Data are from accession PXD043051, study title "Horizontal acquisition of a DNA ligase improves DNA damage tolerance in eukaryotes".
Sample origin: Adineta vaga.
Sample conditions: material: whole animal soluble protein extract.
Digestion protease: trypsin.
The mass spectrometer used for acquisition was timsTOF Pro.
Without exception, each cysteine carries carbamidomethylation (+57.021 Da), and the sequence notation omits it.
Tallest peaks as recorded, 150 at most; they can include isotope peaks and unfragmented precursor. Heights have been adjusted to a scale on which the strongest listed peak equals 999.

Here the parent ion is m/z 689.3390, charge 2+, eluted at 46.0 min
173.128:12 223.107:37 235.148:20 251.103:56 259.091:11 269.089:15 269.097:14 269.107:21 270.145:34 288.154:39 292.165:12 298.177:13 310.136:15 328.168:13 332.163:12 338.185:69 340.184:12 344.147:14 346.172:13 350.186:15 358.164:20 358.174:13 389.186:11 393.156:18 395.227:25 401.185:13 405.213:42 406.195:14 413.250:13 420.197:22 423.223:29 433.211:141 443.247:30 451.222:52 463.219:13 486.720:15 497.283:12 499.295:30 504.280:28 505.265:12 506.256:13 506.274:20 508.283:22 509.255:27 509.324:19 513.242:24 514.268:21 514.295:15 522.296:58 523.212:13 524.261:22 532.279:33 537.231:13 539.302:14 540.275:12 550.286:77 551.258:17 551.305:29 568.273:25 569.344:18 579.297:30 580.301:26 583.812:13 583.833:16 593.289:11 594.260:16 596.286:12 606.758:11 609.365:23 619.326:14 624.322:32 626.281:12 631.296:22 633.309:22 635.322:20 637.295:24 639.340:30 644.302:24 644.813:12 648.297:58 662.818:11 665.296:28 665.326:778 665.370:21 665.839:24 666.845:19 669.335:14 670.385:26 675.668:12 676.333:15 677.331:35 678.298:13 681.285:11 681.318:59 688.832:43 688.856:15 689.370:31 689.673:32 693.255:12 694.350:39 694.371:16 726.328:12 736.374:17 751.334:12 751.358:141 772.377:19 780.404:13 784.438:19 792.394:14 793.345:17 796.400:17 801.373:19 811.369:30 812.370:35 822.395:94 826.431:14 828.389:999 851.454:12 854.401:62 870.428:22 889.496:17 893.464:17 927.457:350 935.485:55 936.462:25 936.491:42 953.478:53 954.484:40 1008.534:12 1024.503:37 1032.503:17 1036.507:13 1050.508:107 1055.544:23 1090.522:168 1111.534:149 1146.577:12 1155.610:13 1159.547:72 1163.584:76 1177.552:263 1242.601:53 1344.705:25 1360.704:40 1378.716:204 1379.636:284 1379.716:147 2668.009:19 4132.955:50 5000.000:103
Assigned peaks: 338.185 y2 +YR, 568.273 y4 +TE, 665.326 y5 +P, 828.389 y6 +Y, 927.457 y7 +V, 1090.522 y8 +Y, 1177.552 y9 +S, 288.154 b3 +SLS, 451.222 b4 +Y, 550.286 b5 +V, 648.297 y5-NH3, 811.369 y6-NH3, 1159.547 y9-H2O, 270.145 b3-H2O, 433.211 b4-H2O, 532.279 b5-H2O, 792.394 b7-H2O, 173.128 a2, 423.223 a4, 522.296 a5, 223.107 int. SY-CO, 251.103 int. SY
Ranking:
1. SLSYVYPTEYR | near certain
Molecular formula: C64H92N14O20; Calculated monoisotopic mass: 1376.6612 Da; Precursor error: +1.6 ppm; Explained intensity: 47%; Bond coverage: 7 of 10; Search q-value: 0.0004; Neutral mass: 1376.663 Da; Order not shown by the fragments: S1-L2, T8-E9, Y10-R11